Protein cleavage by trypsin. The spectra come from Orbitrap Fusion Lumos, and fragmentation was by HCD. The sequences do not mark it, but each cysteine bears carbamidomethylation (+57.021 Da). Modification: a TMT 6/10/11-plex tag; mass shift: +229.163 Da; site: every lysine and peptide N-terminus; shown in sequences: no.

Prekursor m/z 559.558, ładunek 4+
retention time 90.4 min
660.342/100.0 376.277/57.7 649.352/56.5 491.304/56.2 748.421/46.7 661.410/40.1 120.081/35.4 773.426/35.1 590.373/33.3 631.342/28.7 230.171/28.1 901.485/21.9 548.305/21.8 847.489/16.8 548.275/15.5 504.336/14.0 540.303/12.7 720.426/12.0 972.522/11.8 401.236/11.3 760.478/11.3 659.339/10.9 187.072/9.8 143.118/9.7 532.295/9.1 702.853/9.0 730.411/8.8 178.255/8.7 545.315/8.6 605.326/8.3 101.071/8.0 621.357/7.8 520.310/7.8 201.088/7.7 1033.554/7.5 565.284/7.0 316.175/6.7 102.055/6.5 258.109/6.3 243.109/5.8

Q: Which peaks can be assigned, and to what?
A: 376.277 [y1]; 491.304 [y2]; 590.373 [y3]; 661.410 [y4]; 760.478 [y5]; 401.236 [b2]; 548.305 [b3]; 649.352 [b4]; 748.421 [b5]; 847.489 [b6]; 1033.554 [b8]; 631.342 [b4-H2O]; 730.411 [b5-H2O]; 520.310 [a3]; 621.357 [a4]; 720.426 [a5]; 187.072 [int. GE]; 201.088 [int. EA]; 243.109 [int. NGA]; 258.109 [int. GEA]; 102.055 [E immonium]; 120.081 [F immonium]; 230.171 [cleaved tag]

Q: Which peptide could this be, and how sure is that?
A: NGFTVVGEAENGAVAVDK, 99%